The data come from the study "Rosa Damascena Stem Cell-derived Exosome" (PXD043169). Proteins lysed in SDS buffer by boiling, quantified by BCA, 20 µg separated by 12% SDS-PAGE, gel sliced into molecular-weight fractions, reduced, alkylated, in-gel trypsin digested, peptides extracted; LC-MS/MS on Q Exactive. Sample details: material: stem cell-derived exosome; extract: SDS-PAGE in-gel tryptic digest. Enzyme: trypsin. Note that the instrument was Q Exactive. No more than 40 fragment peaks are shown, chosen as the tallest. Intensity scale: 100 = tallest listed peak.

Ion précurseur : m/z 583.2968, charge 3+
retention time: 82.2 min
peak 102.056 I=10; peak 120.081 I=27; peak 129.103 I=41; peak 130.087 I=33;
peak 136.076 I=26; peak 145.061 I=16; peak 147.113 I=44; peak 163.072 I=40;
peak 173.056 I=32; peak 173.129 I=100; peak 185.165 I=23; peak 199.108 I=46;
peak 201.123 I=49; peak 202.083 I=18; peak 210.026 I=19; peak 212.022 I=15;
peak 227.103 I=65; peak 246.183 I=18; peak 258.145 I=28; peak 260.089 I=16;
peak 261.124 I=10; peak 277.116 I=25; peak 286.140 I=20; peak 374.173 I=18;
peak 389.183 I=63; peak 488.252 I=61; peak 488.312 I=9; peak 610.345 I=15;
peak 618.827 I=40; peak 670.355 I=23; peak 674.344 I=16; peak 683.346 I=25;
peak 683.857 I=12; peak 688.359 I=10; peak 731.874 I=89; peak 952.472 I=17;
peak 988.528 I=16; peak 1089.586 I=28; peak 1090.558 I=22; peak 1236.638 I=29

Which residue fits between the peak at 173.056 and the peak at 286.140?
Here the gap is 113.084, a match for leucine or isoleucine (L/I) with its residue mass of 113.084.

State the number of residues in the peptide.
It has 15 residues.

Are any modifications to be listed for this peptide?
No, nothing to report.

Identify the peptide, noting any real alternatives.
DGLPEFTDEQKELVK [high, 99%]

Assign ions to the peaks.
- immonium E, 102.056
- immonium F, 120.081
- y1-H2O, 129.103
- y1-NH3, 130.087
- a2, 145.061
- y1, 147.113
- b2, 173.056
- y2, 246.183
- a3, 258.145
- b3, 286.140
- PEF internal, 374.173
- y12³⁺, 488.252
- y4, 488.312
- y10²⁺, 618.827
- y11-H2O²⁺, 674.344
- y11²⁺, 683.346
- y12²⁺, 731.874
- y8, 988.528
- y9, 1089.586
- y10, 1236.638